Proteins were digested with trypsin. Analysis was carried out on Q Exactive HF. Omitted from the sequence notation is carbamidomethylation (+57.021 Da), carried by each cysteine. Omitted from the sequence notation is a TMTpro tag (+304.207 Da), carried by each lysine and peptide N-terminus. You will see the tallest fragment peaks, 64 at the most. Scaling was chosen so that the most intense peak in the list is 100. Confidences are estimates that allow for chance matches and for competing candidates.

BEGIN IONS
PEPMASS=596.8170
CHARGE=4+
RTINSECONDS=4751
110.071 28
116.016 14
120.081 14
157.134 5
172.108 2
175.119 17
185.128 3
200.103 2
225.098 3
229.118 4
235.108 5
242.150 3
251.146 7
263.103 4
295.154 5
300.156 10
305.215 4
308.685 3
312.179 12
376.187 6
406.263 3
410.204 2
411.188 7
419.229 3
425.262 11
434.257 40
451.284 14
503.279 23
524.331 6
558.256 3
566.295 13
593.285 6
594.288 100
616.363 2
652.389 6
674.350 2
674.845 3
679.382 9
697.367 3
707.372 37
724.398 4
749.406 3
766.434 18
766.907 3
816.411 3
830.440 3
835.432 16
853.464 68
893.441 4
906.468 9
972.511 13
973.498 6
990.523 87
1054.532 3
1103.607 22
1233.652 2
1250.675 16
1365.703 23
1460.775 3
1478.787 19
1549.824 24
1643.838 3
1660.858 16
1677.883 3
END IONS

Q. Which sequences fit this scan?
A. {"ECLQALDFLHSNQVIHR": "very high"}

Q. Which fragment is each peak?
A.
- 594.288: b2
- 990.523: y8
- 853.464: y7
- 434.257: b1
- 707.372: b3
- 110.071: immonium H
- 1549.824: y13
- 1365.703: y11
- 1103.607: y9
- 1478.787: y12
- 766.434: y6
- 175.119: y1
- 1250.675: y10
- 835.432: b4
- 1660.858: y14-NH3
- 120.081: immonium F
- 972.511: y8-H2O
- 566.295: a2
- 312.179: y2
- 425.262: y3
- 300.156: int(ALD)
- 679.382: a3
- 906.468: b5
- 376.187: int(LDF)
- 524.331: y4
- 973.498: y8-NH3
- 652.389: y5
- 157.134: int(AL-CO)
- 235.108: int(DF-CO)
- 295.154: y2-NH3
- 229.118: int(LD)
- 305.215: tag ion
- 263.103: int(DF)
- 830.440: y14-H2O^2
- 1460.775: y12-H2O
- 185.128: int(AL)
- 406.263: a1
- 225.098: int(HS)
- 749.406: y6-NH3
- 766.907: y13-NH3^2
- 674.845: y11-NH3^2
- 1677.883: y14
- 242.150: int(LQ)
- 172.108: int(QA-CO)
- 1233.652: y10-NH3
- 200.103: int(QA)
- 674.350: y11-H2O^2